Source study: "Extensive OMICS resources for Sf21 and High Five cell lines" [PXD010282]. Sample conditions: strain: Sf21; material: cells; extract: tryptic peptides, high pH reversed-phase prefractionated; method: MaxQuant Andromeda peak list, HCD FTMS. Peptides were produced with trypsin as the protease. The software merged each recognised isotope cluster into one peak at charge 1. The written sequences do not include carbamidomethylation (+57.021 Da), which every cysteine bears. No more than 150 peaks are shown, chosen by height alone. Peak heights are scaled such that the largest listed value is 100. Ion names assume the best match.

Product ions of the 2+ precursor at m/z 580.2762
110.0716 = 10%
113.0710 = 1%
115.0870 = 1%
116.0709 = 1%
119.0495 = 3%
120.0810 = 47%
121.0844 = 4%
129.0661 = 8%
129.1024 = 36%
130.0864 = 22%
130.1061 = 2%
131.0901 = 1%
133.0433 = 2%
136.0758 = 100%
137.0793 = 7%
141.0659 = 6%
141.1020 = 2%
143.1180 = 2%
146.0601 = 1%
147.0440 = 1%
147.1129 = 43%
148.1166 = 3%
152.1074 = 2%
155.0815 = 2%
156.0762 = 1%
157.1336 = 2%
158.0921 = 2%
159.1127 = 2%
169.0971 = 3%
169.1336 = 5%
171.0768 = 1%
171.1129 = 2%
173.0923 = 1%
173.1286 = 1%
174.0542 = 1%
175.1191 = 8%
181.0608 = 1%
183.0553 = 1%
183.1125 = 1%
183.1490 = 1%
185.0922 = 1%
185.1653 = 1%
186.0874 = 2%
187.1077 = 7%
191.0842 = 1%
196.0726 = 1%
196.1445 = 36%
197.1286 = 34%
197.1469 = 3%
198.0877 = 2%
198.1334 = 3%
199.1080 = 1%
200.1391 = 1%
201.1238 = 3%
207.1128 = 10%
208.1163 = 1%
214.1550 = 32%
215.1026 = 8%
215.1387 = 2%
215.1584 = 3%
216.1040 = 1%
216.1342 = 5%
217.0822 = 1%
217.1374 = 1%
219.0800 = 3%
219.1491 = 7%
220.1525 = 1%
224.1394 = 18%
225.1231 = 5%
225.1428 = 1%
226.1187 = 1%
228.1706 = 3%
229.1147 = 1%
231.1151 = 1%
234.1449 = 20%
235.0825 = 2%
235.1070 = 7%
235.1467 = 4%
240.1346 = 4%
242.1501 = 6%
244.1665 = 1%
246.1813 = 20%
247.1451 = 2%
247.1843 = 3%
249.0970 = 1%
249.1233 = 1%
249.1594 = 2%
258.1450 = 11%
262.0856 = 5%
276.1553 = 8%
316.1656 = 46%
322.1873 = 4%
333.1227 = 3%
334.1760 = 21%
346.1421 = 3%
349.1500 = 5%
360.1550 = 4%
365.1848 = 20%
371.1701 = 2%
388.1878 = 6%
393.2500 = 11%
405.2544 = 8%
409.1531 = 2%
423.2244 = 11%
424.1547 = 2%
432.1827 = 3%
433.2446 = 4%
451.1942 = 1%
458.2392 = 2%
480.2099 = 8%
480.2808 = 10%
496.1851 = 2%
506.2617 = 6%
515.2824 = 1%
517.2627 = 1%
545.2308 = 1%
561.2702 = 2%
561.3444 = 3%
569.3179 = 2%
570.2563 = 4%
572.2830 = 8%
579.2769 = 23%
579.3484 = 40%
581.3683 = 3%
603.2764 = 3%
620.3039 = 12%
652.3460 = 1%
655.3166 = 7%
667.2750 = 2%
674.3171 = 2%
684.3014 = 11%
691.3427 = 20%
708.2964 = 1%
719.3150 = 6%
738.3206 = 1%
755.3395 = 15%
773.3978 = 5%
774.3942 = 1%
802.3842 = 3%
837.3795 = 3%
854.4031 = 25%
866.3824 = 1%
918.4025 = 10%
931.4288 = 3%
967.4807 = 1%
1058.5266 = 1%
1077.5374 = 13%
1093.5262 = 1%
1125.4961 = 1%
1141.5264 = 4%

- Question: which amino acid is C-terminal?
  Lysine (K).

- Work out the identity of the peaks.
  147.1129 y1 +K, 276.1553 y2 +E, 423.2244 y3 +F, 570.2563 y4 +M(ox), 684.3014 y5 +N, 755.3395 y6 +A, 918.4025 y7 +Y, 242.1501 b2 +QL, 129.1024 y1-H2O, 130.0864 y1-NH3, 258.1450 y2-H2O, 506.2617 y4-CH4SO, 620.3039 y5-CH4SO, 667.2750 y5-NH3, 691.3427 y6-CH4SO, 854.4031 y7-CH4SO, 451.1942 y7-NH3²⁺, 224.1394 b2-H2O, 225.1231 b2-NH3, 388.1878 b3-NH3, 458.2392 b4-H2O, 572.2830 b5-H2O, 719.3150 b6-H2O, 866.3824 b7-H2O, 214.1550 a2, 333.1227 internal ANM(ox), 349.1500 internal YAN, 409.1531 internal NM(ox)F, 424.1547 internal M(ox)FE, 496.1851 internal YANM(ox), 120.0810 Imm-F, 136.0758 Imm-Y, 121.0844 Imm-F+i, 130.1061 y1-H2O+i, 131.0901 y1-NH3+i, 137.0793 Imm-Y+i, 148.1166 y1+i, 215.1584 a2+i, 225.1428 b2-H2O+i

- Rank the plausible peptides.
  - QLYANM(ox)FEK (0.99)

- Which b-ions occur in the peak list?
  b2.